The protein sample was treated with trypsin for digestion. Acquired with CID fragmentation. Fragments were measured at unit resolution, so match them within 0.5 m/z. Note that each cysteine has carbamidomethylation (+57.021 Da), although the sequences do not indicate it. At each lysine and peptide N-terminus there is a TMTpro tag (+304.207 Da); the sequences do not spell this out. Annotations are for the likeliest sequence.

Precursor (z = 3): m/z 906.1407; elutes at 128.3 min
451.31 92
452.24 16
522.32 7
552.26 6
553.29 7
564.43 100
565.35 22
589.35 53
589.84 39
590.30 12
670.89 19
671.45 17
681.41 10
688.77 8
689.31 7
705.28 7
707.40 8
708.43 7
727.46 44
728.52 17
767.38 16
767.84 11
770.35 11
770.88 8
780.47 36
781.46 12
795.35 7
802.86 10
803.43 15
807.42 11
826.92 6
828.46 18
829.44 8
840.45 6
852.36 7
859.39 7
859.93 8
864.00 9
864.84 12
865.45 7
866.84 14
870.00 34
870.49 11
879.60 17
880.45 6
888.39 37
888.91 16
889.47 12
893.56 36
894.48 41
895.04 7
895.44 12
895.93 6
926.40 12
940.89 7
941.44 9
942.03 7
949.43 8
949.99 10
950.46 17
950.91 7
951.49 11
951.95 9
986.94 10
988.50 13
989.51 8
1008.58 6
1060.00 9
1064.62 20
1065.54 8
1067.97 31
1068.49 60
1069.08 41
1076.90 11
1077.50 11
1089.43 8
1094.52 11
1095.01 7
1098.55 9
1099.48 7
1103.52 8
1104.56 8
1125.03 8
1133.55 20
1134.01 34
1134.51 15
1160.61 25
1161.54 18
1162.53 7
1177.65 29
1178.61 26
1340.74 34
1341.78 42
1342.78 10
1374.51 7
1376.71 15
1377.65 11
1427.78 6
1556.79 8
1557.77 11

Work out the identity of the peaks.
451.31,y1 +K
564.43,y2 +L
727.46,y3 +Y
828.46,y4 +T
988.50,y5 +C
1103.52,y6 +D
552.26,y6(2+)
1160.61,y7 +G
1376.71,y9 +SE
688.77,y9(2+)
770.35,y10(2+) +Y
826.92,y11(2+) +L
553.29,b2 +TF
681.41,b3 +Q
780.47,b4 +V
893.56,b5 +L
950.46,b6 +G
1064.62,b7 +N
1177.65,b8 +L
589.35,b8(2+)
1340.74,b9 +Y
670.89,b9(2+)
1427.78,b10 +S
1556.79,b11 +E
807.42,b12(2+) +G
1077.50,b16(2+)
1134.01,b17(2+) +L
1067.97,b16-H2O(2+)
452.24,y1 iso1
565.35,y2 iso1
728.52,y3 iso1
781.46,b4 iso1
829.44,y4 iso1
989.51,y5 iso1
1065.54,b7 iso1
1161.54,y7 iso1
1178.61,b8 iso1
1377.65,y9 iso1

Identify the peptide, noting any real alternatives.
TFQVLGNLYSEGDCTYLK
Match probability: 0.99

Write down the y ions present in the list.
y1, y2, y3, y4, y5, y6, y7, y9, y10 and y11.

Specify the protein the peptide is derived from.
Methylcrotonoyl-CoA carboxylase subunit alpha, mitochondrial (MCCC1, Q96RQ3), residues 582 to 599.

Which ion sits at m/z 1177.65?
The ion at m/z 1177.65 is b8, corresponding to the first 8 residues (TFQVLGNL), charge 1+.